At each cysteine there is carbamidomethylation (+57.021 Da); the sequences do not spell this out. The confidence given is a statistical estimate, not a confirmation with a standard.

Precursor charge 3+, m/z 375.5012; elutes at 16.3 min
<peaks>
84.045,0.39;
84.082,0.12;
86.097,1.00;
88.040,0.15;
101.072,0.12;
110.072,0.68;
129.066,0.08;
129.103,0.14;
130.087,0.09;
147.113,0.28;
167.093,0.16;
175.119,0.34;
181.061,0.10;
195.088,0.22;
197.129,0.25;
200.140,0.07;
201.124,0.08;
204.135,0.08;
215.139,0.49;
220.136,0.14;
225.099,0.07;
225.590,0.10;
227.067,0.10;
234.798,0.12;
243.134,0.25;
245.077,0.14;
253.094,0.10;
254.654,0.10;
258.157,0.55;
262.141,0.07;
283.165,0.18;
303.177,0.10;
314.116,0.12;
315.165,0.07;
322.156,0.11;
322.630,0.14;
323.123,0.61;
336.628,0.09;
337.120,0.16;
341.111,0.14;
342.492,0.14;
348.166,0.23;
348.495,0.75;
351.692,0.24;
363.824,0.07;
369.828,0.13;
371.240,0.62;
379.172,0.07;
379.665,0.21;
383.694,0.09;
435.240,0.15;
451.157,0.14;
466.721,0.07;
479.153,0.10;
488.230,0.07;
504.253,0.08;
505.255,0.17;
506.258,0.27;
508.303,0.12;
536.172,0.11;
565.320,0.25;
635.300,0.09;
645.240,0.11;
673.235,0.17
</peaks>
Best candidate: QDDHGHIM[Oxidation]R (99%)
Formula: C44H69N17O16S | Share of listed intensity explained: 48% | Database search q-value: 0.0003 | From protein: Heat shock protein 26 (Hsp26, P02517) | Protein positions: 122-130 | Neutral mass: 1123.482 Da
Fragment assignments:
<peaks>
84.045,0.39 [Q-NH3 immonium];
84.082,0.12 [none];
86.097,1.00 [L/I immonium];
88.040,0.15 [D immonium];
101.072,0.12 [a(1)];
110.072,0.68 [H immonium];
129.066,0.08 [none];
129.103,0.14 [none];
130.087,0.09 [none];
147.113,0.28 [none];
167.093,0.16 [none];
175.119,0.34 [y(1)];
181.061,0.10 [none];
195.088,0.22 [none];
197.129,0.25 [none];
200.140,0.07 [none];
201.124,0.08 [none];
204.135,0.08 [none];
215.139,0.49 [none];
220.136,0.14 [none];
225.099,0.07 [none];
225.590,0.10 [none];
227.067,0.10 [b(2)-NH3];
234.798,0.12 [none];
243.134,0.25 [none];
245.077,0.14 [none];
253.094,0.10 [none];
254.654,0.10 [none];
258.157,0.55 [y(2)-CH4SO];
262.141,0.07 [none];
283.165,0.18 [y(5)-CH4SO++];
303.177,0.10 [none];
314.116,0.12 [none];
315.165,0.07 [y(5)++];
322.156,0.11 [y(2)];
322.630,0.14 [none];
323.123,0.61 [none];
336.628,0.09 [b(6)-H2O++];
337.120,0.16 [b(6)-NH3++];
341.111,0.14 [b(3)-H2O];
342.492,0.14 [none];
348.166,0.23 [none];
348.495,0.75 [none];
351.692,0.24 [y(6)-CH4SO++];
363.824,0.07 [none];
369.828,0.13 [parent-NH3+++];
371.240,0.62 [y(3)-CH4SO];
379.172,0.07 [none];
379.665,0.21 [none];
383.694,0.09 [y(6)++];
435.240,0.15 [y(3)];
451.157,0.14 [none];
466.721,0.07 [none];
479.153,0.10 [b(4)-NH3];
488.230,0.07 [none];
504.253,0.08 [none];
505.255,0.17 [none];
506.258,0.27 [none];
508.303,0.12 [y(4)-CH4SO];
536.172,0.11 [b(5)-NH3];
565.320,0.25 [y(5)-CH4SO];
635.300,0.09 [none];
645.240,0.11 [none];
673.235,0.17 [b(6)-NH3]
</peaks>

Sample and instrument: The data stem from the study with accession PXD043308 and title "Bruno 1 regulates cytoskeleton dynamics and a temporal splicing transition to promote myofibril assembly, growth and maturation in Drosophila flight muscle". Biological source: Drosophila melanogaster. Sample details: material: flight muscle. Cleaved with trypsin. Spectra from Q Exactive HF, fragmentation method HCD.